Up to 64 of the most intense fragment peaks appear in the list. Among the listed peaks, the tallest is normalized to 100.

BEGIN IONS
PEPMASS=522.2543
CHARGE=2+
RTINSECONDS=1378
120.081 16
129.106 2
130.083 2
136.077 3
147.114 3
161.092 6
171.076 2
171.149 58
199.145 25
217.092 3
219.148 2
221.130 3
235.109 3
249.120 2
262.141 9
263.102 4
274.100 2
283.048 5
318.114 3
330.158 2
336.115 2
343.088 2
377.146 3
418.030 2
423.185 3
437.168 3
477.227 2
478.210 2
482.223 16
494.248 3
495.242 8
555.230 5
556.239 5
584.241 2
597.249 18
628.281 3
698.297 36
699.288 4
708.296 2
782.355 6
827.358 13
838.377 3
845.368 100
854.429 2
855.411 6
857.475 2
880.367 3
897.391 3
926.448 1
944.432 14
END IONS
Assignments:
  147.11 y1
  262.14 y2
  482.22 y4
  597.25 y5
  698.30 y6
  845.37 y7
  423.19 y7(2+)
  944.43 y8
  199.15 b2
  897.39 b8
  827.36 y7-H2O
  171.15 a2
  249.12 internal-FT
  437.17 internal-TDGY
  120.08 F immonium
  136.08 Y immonium
Best match: VVFTDGYDK (confidence 0.99)
PTMs: none | Molecular formula: C48H70N10O16 | Precursor mass error: -2.9 ppm | Matched intensity: 75% | Backbone bonds with an ion: 7 of 8 | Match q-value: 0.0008 | Neutral mass: 1042.494 Da

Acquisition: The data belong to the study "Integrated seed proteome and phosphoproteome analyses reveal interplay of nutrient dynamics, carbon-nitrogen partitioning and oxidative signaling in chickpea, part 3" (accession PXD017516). This one is from Cicer arietinum. Digestion enzyme: trypsin. Run on TripleTOF 6600.